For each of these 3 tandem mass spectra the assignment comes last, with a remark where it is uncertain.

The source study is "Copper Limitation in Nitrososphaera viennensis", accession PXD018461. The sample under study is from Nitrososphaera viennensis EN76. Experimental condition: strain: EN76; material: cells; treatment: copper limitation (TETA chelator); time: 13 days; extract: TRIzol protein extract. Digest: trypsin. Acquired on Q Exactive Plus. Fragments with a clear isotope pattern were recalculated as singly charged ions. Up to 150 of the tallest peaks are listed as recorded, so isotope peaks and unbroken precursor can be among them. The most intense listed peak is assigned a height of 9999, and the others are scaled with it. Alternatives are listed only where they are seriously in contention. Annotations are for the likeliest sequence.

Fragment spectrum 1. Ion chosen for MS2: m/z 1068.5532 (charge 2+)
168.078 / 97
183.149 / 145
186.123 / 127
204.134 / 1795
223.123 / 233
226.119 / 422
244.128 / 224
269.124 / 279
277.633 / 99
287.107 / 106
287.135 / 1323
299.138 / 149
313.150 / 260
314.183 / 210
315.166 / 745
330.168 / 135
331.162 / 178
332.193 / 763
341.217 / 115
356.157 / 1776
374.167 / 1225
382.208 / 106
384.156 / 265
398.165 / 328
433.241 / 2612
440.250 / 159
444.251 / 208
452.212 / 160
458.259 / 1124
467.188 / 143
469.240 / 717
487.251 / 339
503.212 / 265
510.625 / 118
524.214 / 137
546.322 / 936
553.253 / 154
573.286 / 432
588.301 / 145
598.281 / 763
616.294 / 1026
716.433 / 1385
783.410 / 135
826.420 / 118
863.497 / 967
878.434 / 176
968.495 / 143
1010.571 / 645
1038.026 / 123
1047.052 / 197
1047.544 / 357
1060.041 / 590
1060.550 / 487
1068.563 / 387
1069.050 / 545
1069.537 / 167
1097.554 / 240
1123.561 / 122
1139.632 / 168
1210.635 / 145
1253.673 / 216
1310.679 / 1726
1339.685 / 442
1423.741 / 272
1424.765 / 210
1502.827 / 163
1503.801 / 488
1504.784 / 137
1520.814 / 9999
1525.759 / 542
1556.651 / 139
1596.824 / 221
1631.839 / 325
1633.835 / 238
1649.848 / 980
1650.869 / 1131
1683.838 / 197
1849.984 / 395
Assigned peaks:
204.134,y2
332.193,y3
433.241,y4
546.322,y5
716.433,y7
863.497,y8
1010.571,y9
1139.632,y10
1253.673,y11
1310.679,y12
1423.741,y13
1520.814,y14
1649.848,y15
1849.984,y17
287.135,b2
374.167,b3
487.251,b4
616.294,b5
826.420,b7
186.123,y2-H2O
314.183,y3-H2O
315.166,y3-NH3
1502.827,y14-H2O
1503.801,y14-NH3
1631.839,y15-H2O
269.124,b2-H2O
356.157,b3-H2O
469.240,b4-H2O
598.281,b5-H2O
588.301,a5
1060.041,p-NH3++
330.168,internal SIE
382.208,internal PLGN
1060.550,p-NH3++ 13C
Call: DK(carb)SIEPLGNEFFGLITQGK, probability 0.45; (carb)-DKSIEPLGNEFFGLITQGK, probability 0.45
The fragments leave the site open.

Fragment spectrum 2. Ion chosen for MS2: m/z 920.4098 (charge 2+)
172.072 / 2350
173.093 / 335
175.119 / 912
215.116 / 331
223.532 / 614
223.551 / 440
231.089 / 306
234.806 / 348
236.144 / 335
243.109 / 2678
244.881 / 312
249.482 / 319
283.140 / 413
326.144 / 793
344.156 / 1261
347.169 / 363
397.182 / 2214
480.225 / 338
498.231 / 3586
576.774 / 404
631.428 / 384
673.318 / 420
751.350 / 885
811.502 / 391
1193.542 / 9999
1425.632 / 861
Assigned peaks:
175.119,y1
347.169,y3
751.350,y6
1193.542,y10
1425.632,y12
172.072,b2
243.109,b3
344.156,b4
326.144,b4-H2O
397.182,b5-H2O
498.231,b6-H2O
215.116,a3
173.093,internal AT
Call: (carb)-AGATATMPVMDAFWGDR, probability 0.90
Elemental formula: C79H118N22O25S2
Mass error: -1.6 ppm
Share of listed intensity explained: 84%

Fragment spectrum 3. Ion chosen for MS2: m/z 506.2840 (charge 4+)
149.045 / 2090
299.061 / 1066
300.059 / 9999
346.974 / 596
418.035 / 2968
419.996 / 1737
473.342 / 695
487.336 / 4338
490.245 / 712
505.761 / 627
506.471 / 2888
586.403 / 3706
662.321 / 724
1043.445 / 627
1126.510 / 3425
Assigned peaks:
487.336,y4
586.403,y5
490.245,b8++
1126.510,b9
Call: RIDWAEAHM(ox)PVLVALRK picked at isotope +1, probability 0.90
Elemental formula: C91H149N27O23S
Share of listed intensity explained: 34%